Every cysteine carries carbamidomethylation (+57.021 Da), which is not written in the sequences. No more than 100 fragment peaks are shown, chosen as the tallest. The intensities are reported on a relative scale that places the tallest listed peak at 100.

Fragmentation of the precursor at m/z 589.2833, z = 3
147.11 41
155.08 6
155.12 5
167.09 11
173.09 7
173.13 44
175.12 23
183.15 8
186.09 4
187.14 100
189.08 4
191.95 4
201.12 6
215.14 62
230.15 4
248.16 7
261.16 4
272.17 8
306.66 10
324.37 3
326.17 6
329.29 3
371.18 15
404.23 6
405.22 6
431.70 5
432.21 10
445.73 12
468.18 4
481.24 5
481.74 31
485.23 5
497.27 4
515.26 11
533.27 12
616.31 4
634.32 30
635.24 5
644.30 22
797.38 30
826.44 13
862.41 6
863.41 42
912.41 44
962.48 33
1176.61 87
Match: RKDDEPLDYTETQR
P(correct): 99%
PTMs: none | Elemental formula: C73H116N22O29 | Theoretical neutral mass: 1764.8279 Da | Precursor mass error: +0.1 ppm | Matched intensity: 26% | Backbone bonds with an ion: 9 of 13 | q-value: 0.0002 | Measured neutral mass: 1764.828 Da
Explained peaks: y_1 +R (175.12) | y_3 +TQ (404.23) | y_4 +E (533.27) | y_5 +T (634.32) | y_6 +Y (797.38) | y_7 +D (912.41) | b_4 (515.26) | b_5 +E (644.30) | b_6++ +P (371.18) | b_8++ +LD (485.23) | y_5-H2O (616.31) | internal PLD (326.17)

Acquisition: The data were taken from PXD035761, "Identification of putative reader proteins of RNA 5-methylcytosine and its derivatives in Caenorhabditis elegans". Species of origin: Caenorhabditis elegans. Sample details: material: whole worm lysate, RNA bait pulldown; time: gravid adult; medium: NGM plates with E. coli HB101. Proteolysis was carried out with trypsin. The experiment used Q Exactive as its mass spectrometer. Charge deconvolution was applied to those fragments whose charge was readable.